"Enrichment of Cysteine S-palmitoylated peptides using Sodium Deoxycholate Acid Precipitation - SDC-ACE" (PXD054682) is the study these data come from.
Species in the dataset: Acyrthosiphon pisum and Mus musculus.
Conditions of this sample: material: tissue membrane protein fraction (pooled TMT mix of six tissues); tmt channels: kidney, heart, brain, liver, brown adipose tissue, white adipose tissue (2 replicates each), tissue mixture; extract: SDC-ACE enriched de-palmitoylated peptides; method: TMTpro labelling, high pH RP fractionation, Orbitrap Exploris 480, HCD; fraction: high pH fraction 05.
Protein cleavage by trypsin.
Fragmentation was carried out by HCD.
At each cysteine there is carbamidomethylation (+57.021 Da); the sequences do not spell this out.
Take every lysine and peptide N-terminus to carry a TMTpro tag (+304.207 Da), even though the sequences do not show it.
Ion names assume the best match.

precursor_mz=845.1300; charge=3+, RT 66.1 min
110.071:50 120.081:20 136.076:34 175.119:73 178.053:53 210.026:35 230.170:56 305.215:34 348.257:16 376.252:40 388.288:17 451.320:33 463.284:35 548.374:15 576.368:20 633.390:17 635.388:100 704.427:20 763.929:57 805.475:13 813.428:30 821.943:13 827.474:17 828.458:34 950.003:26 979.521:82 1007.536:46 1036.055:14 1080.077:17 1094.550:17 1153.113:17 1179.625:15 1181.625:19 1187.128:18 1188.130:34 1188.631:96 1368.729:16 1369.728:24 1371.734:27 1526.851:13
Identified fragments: Imm-Y (136.076) | y(1) (175.119) | cleaved tag (305.215) | a(1) (348.257) | b(1) (376.252) | b(2) (463.284) | a(3) (548.374) | b(3) (576.368) | b(4) (633.390) | y(5) (635.388) | b(5) (704.427) | y(10)++ (763.929) | b(6) (805.475) | b(11)++ (828.458) | b(13)++ (950.003) | y(8) (979.521) | b(8) (1007.536) | y(16)++ (1036.055) | y(9) (1094.550) | y(10) (1526.851)
Best match: ASIGATSN(+0.98)KDTQDILYAR (0.99)
Modified residues: deamidation on N8
Precursor mass error: +0.0 ppm
Backbone bonds with an ion: 12 of 17
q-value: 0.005
From protein: Citramalyl-CoA lyase, mitochondrial (Clybl, Q8R4N0)
Protein positions: 207-224
Residues whose order the peaks leave open: S7-N8, Q12-D13, I14-A17